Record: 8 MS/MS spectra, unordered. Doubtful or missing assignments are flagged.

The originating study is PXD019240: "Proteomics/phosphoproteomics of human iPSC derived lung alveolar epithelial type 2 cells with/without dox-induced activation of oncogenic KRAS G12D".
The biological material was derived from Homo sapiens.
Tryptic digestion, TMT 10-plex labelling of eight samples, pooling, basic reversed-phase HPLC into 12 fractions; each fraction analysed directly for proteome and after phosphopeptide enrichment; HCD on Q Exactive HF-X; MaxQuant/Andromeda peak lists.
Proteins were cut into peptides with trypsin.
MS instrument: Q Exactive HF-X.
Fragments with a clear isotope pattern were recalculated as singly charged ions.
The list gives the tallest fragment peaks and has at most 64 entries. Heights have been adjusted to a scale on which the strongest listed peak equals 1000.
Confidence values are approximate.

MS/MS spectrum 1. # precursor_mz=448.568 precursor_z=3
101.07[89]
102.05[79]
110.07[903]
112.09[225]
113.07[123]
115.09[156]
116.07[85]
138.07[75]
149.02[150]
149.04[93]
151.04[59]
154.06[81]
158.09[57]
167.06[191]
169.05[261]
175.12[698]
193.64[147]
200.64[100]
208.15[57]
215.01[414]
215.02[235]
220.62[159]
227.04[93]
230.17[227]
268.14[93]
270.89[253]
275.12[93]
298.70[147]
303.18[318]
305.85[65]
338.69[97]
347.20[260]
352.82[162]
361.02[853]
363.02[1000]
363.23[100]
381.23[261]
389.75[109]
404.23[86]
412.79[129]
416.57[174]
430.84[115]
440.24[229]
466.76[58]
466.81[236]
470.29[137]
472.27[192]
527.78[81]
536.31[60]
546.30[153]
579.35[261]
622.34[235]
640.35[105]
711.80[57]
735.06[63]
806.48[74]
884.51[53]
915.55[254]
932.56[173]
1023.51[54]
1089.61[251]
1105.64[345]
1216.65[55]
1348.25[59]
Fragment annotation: 175.12 y1 | 303.18 y2 | 440.24 y3 | 220.62 y3²⁺ | 193.64 b1²⁺ | 158.09 y1-NH3 | 622.34 y5-H3PO4 | 470.29 b2-NH3 | 347.20 b4-H3PO4²⁺ | 806.48 b5-H3PO4 | 1023.51 b6-H2O | 472.27 b6-H3PO4²⁺ | 536.31 b7-H3PO4²⁺ | 101.07 imm. Q | 110.07 imm. H | 112.09 imm. R-NH3
Sequence: [TMT6plex]-RTHS[Phospho]LHQR (confidence 90%) or [TMT6plex]-RT[Phospho]HSLHQR (confidence 10%)
The fragments leave the site open.

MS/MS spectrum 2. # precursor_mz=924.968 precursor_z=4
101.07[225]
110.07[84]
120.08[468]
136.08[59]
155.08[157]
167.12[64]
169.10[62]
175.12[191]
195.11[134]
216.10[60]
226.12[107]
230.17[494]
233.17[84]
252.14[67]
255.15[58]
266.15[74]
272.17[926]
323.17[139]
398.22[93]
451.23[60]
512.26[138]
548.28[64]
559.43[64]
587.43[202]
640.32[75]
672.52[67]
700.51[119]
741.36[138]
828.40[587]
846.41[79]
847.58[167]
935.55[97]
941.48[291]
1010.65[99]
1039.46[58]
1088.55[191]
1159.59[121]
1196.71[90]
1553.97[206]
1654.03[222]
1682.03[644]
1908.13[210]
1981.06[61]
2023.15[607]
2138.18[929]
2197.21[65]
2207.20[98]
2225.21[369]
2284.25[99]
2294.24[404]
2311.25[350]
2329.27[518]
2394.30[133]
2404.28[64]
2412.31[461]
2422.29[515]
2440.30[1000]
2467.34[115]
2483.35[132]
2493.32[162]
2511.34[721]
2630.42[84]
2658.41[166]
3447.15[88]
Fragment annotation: 175.12 y1 | 272.17 y2 | 1039.46 y9 | 587.43 b1 | 700.51 b2 | 847.58 b3 | 1010.65 b4 | 1196.71 b6 | 1553.97 b7 | 1682.03 b8 | 1908.13 b10 | 2023.15 b11 | 2138.18 b12 | 2225.21 b13 | 2440.30 b15 | 2511.34 b16 | 2658.41 b17 | 255.15 y2-NH3 | 398.22 y4-H3PO4 | 512.26 y5-H3PO4 | 640.32 y6-H3PO4 | 741.36 y7-H3PO4 | 828.40 y8-H3PO4 | 941.48 y9-H3PO4 | 1088.55 y10-H3PO4 | 1159.59 y11-H3PO4 | 2207.20 b13-H2O | 2294.24 b14-H2O | 2422.29 b15-H2O | 2493.32 b16-H2O | 559.43 a1 | 672.52 a2 | 1654.03 a8 | 2197.21 a13 | 2412.31 a15 | 2483.35 a16 | 2630.42 a17 | 216.10 int SQ | 226.12 int QP | 101.07 imm. Q | 120.08 imm. F | 136.08 imm. Y | 230.17 whole tag
Sequence: [TMT6plex]-K[TMT6plex]IFYGEK[TMT6plex]QPEDDSSQAFISTQNGS[Phospho]PR (confidence 99%)

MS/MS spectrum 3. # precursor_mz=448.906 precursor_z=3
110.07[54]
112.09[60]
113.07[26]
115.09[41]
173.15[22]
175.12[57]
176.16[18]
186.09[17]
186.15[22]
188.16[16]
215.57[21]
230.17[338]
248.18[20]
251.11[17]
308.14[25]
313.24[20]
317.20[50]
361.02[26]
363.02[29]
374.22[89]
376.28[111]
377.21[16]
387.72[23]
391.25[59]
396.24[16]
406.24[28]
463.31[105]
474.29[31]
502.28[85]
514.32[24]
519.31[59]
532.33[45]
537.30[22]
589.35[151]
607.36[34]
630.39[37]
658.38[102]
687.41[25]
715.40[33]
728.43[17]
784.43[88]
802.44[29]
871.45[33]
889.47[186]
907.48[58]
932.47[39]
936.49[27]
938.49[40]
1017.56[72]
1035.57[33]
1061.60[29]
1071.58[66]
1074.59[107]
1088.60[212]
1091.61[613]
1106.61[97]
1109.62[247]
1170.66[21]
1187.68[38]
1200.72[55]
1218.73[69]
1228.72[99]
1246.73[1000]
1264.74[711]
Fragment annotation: 376.28 y1 | 463.31 y2 | 317.20 b1 | 374.22 b2 | 502.28 b3 | 658.38 b4 | 715.40 b5 | 532.33 y3-H3PO4 | 589.35 y4-H3PO4 | 784.43 b6-H3PO4 | 871.45 b7-H3PO4 | 474.29 a3 | 630.39 a4 | 687.41 a5 | 112.09 imm. R-NH3 | 230.17 whole tag
Sequence: [TMT6plex]-SGQRGS[Phospho]SK[TMT6plex] (confidence 85%) or [TMT6plex]-SGQRGSS[Phospho]K[TMT6plex] (confidence 15%)
The fragments leave the site open.

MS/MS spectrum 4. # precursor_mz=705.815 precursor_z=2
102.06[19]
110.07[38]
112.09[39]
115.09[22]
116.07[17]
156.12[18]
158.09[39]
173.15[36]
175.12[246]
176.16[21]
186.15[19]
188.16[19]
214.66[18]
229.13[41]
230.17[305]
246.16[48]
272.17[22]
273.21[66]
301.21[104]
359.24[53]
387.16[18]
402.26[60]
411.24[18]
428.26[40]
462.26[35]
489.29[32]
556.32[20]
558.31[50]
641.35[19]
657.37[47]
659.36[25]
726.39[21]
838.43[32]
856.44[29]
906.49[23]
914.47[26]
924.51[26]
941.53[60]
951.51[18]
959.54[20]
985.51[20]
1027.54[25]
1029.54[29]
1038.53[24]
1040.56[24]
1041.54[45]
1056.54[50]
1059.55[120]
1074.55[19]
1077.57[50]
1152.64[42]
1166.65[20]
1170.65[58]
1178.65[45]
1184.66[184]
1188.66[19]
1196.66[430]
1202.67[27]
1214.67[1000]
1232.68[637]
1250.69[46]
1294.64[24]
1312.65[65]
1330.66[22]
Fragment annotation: 175.12 y1 | 246.16 y2 | 359.24 y3 | 301.21 b1 | 402.26 b2 | 489.29 b3 | 158.09 y1-NH3 | 229.13 y2-NH3 | 428.26 y4-H3PO4 | 556.32 y5-H3PO4 | 657.37 y6-H3PO4 | 558.31 b4-H3PO4 | 659.36 b5-H3PO4 | 273.21 a1 | 112.09 imm. R-NH3 | 230.17 whole tag
Sequence: [TMT6plex]-ATSS[Phospho]TQS[Phospho]LAR (confidence 95%)

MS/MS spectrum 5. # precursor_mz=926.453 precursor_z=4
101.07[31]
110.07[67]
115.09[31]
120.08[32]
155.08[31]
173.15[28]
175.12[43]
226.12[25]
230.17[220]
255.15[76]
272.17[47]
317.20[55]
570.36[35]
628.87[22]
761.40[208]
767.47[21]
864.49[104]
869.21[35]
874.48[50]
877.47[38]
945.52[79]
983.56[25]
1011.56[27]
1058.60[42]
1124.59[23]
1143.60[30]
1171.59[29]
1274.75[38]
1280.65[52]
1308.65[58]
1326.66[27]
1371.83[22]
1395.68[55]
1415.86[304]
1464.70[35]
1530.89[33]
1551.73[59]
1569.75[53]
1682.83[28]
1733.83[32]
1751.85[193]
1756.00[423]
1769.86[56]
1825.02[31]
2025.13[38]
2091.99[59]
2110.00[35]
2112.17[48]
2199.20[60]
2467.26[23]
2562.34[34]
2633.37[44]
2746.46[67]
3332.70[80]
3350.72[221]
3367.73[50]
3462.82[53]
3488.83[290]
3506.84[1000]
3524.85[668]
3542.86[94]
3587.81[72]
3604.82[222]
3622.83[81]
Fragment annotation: 175.12 y1 | 272.17 y2 | 761.40 y7 | 874.48 y8 | 945.52 y9 | 1058.60 y10 | 1415.86 y11 | 1530.89 y12 | 1756.00 y14 | 317.20 b1 | 570.36 b3 | 255.15 y2-NH3 | 1825.02 y15-H3PO4 | 2025.13 y17-H3PO4 | 2112.17 y18-H3PO4 | 2199.20 y19-H3PO4 | 864.49 b6-H3PO4 | 1011.56 b7-H3PO4 | 1171.59 b8-H3PO4 | 1308.65 b9-H3PO4 | 1395.68 b10-H3PO4 | 1569.75 b12-H3PO4 | 1682.83 b13-H3PO4 | 101.07 imm. Q | 110.07 imm. H | 120.08 imm. F | 230.17 whole tag
Sequence: [TMT6plex]-SPRPQS[Phospho]FC[Carbamidomethyl]HSSSIS[Phospho]PQDK[TMT6plex]LALPGFSTPR (confidence 90%) or [TMT6plex]-SPRPQSFC[Carbamidomethyl]HS[Phospho]SSIS[Phospho]PQDK[TMT6plex]LALPGFSTPR (confidence 5%)
The fragments leave the site open.

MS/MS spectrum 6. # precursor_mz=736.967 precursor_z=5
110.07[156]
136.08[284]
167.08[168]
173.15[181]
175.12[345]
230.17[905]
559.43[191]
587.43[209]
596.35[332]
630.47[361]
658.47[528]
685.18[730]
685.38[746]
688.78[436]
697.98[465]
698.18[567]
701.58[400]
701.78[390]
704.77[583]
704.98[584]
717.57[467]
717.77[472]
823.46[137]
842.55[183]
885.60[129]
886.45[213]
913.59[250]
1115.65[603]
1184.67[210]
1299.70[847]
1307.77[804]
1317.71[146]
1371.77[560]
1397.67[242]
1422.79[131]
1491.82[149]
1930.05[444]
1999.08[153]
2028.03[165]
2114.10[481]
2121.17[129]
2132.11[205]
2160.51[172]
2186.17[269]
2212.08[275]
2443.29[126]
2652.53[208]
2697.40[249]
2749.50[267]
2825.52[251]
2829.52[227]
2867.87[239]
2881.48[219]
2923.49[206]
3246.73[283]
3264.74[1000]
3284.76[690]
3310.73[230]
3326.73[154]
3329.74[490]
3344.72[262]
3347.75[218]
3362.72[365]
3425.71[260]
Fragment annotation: 175.12 y1 | 886.45 y8 | 1371.77 y11 | 587.43 b1 | 658.47 b2 | 842.55 b4 | 913.59 b5 | 1115.65 b7 | 1397.67 b9 | 2028.03 b13 | 596.35 y6-CH4SO | 1307.77 y11-CH4SO | 1422.79 y12-CH4SO | 2186.17 y17-H3PO4 | 1184.67 b8-H3PO4 | 1299.70 b9-H3PO4 | 1930.05 b13-H3PO4 | 2212.08 b15-H3PO4 | 2697.40 b18-H3PO4 | 2923.49 b20-H3PO4 | 559.43 a1 | 630.47 a2 | 885.60 a5 | 230.17 whole tag
Sequence: [TMT6plex]-K[TMT6plex]APSASDS[Phospho]DSK[TMT6plex]ADS[Phospho]DGAK[TMT6plex]PEPVAM[Oxidation]AR (confidence 55%) or [TMT6plex]-K[TMT6plex]APSASDSDS[Phospho]K[TMT6plex]ADS[Phospho]DGAK[TMT6plex]PEPVAM[Oxidation]AR (confidence 20%) or [TMT6plex]-K[TMT6plex]APSASDS[Phospho]DS[Phospho]K[TMT6plex]ADSDGAK[TMT6plex]PEPVAM[Oxidation]AR (confidence 10%)
The fragments leave the site open.

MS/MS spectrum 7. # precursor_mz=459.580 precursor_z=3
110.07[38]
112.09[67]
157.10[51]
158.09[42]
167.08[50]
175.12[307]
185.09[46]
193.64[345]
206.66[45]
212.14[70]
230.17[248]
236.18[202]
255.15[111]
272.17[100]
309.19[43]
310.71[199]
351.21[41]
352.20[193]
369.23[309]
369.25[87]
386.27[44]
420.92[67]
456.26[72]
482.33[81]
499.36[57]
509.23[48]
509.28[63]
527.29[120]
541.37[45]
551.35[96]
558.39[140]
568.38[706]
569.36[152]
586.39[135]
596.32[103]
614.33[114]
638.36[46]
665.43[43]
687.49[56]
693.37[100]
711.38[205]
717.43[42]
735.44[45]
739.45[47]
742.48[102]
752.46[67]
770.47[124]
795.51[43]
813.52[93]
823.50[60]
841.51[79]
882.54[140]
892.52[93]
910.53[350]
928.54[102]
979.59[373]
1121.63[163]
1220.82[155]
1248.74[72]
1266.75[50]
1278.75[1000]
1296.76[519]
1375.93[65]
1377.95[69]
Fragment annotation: 175.12 y1 | 272.17 y2 | 369.23 y3 | 456.26 y4 | 527.29 y5 | 614.33 y6 | 711.38 y7 | 386.27 b1 | 193.64 b1²⁺ | 499.36 b2 | 158.09 y1-NH3 | 255.15 y2-NH3 | 351.21 y3-H2O | 352.20 y3-NH3 | 509.28 y5-H2O | 596.32 y6-H2O | 693.37 y7-H2O | 482.33 b2-NH3 | 568.38 b3-H3PO4 | 665.43 b4-H3PO4 | 752.46 b5-H3PO4 | 823.50 b6-H3PO4 | 910.53 b7-H3PO4 | 638.36 a3 | 157.10 int PS-CO | 167.08 int PS-H2O | 185.09 int PS | 112.09 imm. R-NH3 | 230.17 whole tag
Sequence: [TMT6plex]-RLS[Phospho]PSASPPR (confidence 60%) or [TMT6plex]-RLSPS[Phospho]ASPPR (confidence 35%)
The fragments leave the site open.

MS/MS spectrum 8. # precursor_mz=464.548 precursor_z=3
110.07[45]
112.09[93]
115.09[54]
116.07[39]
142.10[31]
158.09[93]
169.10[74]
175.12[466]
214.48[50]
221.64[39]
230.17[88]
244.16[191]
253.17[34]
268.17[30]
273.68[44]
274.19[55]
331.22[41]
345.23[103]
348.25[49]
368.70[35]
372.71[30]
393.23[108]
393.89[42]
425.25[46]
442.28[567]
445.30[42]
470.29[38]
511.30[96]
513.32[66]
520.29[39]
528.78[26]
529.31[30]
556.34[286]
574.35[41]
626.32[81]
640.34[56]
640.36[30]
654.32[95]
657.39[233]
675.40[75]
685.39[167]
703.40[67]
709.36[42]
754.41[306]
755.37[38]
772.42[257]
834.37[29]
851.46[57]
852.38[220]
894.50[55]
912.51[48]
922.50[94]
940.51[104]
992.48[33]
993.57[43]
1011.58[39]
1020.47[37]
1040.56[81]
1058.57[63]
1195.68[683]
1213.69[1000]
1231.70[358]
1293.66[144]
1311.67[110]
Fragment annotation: 175.12 y1 | 274.19 y2 | 345.23 y3 | 442.28 y4 | 221.64 y4²⁺ | 331.22 b1 | 244.16 b2²⁺ | 654.32 b3 | 158.09 y1-NH3 | 425.25 y4-NH3 | 511.30 y5-H3PO4 | 640.34 y6-H3PO4 | 470.29 b2-NH3 | 556.34 b3-H3PO4 | 685.39 b4-H3PO4 | 852.38 b5-H3PO4 | 1020.47 b7-H3PO4 | 626.32 a3 | 268.17 int PAV | 112.09 imm. R-NH3 | 230.17 whole tag
Sequence: [TMT6plex]-TRS[Phospho]ES[Phospho]PAVR (confidence 99%)